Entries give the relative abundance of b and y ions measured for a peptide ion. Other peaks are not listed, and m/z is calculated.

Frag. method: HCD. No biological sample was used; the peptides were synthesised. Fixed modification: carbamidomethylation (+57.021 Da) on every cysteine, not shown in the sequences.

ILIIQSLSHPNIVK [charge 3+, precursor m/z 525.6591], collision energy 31
```
  147.113[245] = y1
  227.175[1000] = b2
  246.181[108] = y2
  340.259[157] = b3
  497.788[169] = y9^2
  561.817[474] = y10^2
  570.361[363] = y5
  618.359[663] = y11^2
  674.901[834] = y12^2
  707.420[146] = y6
  731.443[378] = y13^2
  794.452[269] = y7
  907.536[118] = y8
  994.568[388] = y9
  1122.627[153] = y10
```

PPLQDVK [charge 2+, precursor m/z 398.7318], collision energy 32
```
  147.113[715] = y1
  195.113[51] = b2
  246.181[481] = y2
  308.197[99] = b3
  350.205[399] = y6^2
  361.208[175] = y3
  436.255[182] = b4
  489.267[250] = y4
  551.282[1000] = b5
  602.351[293] = y5
  650.351[120] = b6
  699.404[742] = y6
```

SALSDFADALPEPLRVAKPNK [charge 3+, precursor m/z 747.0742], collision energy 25
```
  131.081[148] = y2^2
  147.113[108] = y1
  159.076[228] = b2
  261.156[90] = y2
  272.160[307] = b3
  279.174[93] = y5^2
  358.208[152] = y3
  359.193[203] = b4
  474.219[130] = b5
  621.288[122] = b6
  624.875[645] = y11^2
  681.417[229] = y12^2
  692.325[110] = b7
  716.935[435] = y13^2
  774.449[807] = y14^2
  809.967[950] = y15^2
  883.502[713] = y16^2
  941.015[596] = y17^2
  941.507[695] = b18^2
  984.531[1000] = y18^2
  991.473[81] = b10
  1041.073[170] = y19^2
```

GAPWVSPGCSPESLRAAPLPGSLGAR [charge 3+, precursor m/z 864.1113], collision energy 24
```
  175.119[14] = y1
  226.119[50] = b3
  412.198[69] = b4
  511.266[295] = b5
  598.298[185] = b6
  657.368[17] = y7
  683.402[25] = y14^2
  796.449[27] = y16^2
  826.896[13] = b16^2
  839.965[32] = y17^2
  867.505[45] = y9
  919.981[28] = y18^2
  948.491[64] = y19^2
  997.018[854] = y20^2
  1040.534[1000] = y21^2
  1090.068[284] = y22^2
  1183.108[59] = y23^2
  1231.634[17] = y24^2
```

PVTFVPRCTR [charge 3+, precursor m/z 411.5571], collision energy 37
```
  175.119[329] = y1
  197.128[171] = b2
  276.167[71] = y2
  296.653[8] = y4^2
  298.176[43] = b3
  345.179[304] = y5^2
  394.713[141] = y6^2
  399.237[13] = b7^2
  436.197[136] = y3
  445.245[10] = b4
  468.248[231] = y7^2
  518.771[1000] = y8^2
  568.306[594] = y9^2
  592.298[10] = y4
  689.351[148] = y5
  788.420[27] = y6
  935.488[18] = y7
  1036.536[7] = y8
```

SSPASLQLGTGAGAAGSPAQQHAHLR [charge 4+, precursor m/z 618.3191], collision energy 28
```
  175.071[137] = b2
  175.119[44] = y1
  272.124[12] = b3
  288.203[31] = y2
  343.161[51] = b4
  353.193[13] = y9^3
  382.204[32] = y10^3
  424.890[27] = y12^3
  425.262[43] = y3
  430.193[36] = b5
  448.569[26] = y13^3
  467.576[26] = y14^3
  491.255[59] = y15^3
  496.299[52] = y4
  510.262[21] = y16^3
  529.286[482] = y9^2
  543.277[69] = b6
  543.945[32] = y17^3
  562.952[48] = y18^3
  572.802[188] = y10^2
  600.647[54] = y19^3
  601.313[1000] = y11^2
  633.358[45] = y5
  636.831[861] = y12^2
  643.333[21] = y20^3
  671.336[91] = b7
  672.350[289] = y13^2
  700.861[829] = y14^2
  736.379[160] = y15^2
  761.417[54] = y6
  764.890[220] = y16^2
  766.052[108] = b25^3
  766.068[108] = y24^3
  784.420[51] = b8
  815.414[88] = y17^2
  841.441[36] = b9
  843.925[158] = y18^2
  900.467[75] = y19^2
  999.511[38] = b11
  1057.565[39] = y9
  1127.569[31] = b13
```

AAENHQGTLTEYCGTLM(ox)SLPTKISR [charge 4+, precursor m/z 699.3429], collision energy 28
```
  143.081[105] = b2
  175.119[35] = y1
  262.151[85] = y2
  272.124[32] = b3
  351.219[76] = y6^2
  375.235[53] = y3
  387.894[14] = y10^3
  405.180[62] = b8^2
  451.277[39] = y8^2
  461.723[72] = b9^2
  493.927[206] = y13^3
  503.330[21] = y4
  512.246[189] = b10^2
  523.226[56] = b5
  524.795[97] = y9^2
  548.281[244] = y14^3
  576.768[193] = b11^2
  581.337[130] = y10^2
  604.378[16] = y5
  624.978[54] = y16^3
  631.860[130] = y11^2
  651.284[47] = b6
  658.299[84] = b12^2
  660.371[976] = y12^2
  701.430[477] = y6
  738.315[45] = b13^2
  740.387[1000] = y13^2
  809.354[254] = b8
  814.515[32] = y7
  821.918[837] = y14^2
  884.763[30] = y23^3
  886.440[280] = y15^2
  901.547[104] = y8
  922.438[235] = b9
  936.963[267] = y16^2
  993.505[33] = y17^2
  1023.485[74] = b10
  1048.582[62] = y9
  1152.528[219] = b11
  1161.666[19] = y10
  1315.591[69] = b12
  1319.735[31] = y12
```

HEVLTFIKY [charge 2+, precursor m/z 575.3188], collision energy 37
```
  182.081[107] = y1
  267.109[1000] = b2
  290.658[8] = b5^2
  310.176[732] = y2
  366.177[584] = b3
  423.260[51] = y3
  479.261[373] = b4
  580.309[451] = b5
  671.376[26] = y5
  727.377[570] = b6
  784.460[19] = y6
  840.461[119] = b7
  883.529[38] = y7
  1012.571[25] = y8
```

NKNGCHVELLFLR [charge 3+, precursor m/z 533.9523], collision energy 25
```
  175.119[47] = y1
  243.145[91] = b2
  288.203[22] = y2
  356.153[229] = b6^2
  357.188[29] = b3
  405.687[248] = b7^2
  435.271[114] = y3
  445.279[25] = y7^2
  470.209[209] = b8^2
  513.808[79] = y8^2
  526.751[112] = b9^2
  548.355[159] = y4
  574.240[14] = b5
  583.293[74] = b10^2
  593.824[21] = y9^2
  622.334[195] = y10^2
  656.827[30] = b11^2
  661.440[209] = y5
  679.356[1000] = y11^2
  711.299[119] = b6
  713.369[10] = b12^2
  743.403[72] = y12^2
  790.482[471] = y6
  810.368[12] = b7
  889.551[127] = y7
  939.410[7] = b8
  1026.609[11] = y8
```

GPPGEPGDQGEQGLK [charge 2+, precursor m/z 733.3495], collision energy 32
```
  147.113[79] = y1
  155.081[504] = b2
  252.134[89] = b3
  309.156[91] = b4
  317.218[43] = y3
  438.198[485] = b5
  445.277[71] = y4
  514.754[93] = y10^2
  631.341[80] = y6
  656.312[73] = y13^2
  704.839[184] = y14^2
  707.299[35] = b8
  759.400[157] = y7
  874.427[37] = y8
  931.448[54] = y9
  1028.501[1000] = y10
  1214.565[128] = y12
  1311.618[544] = y13
```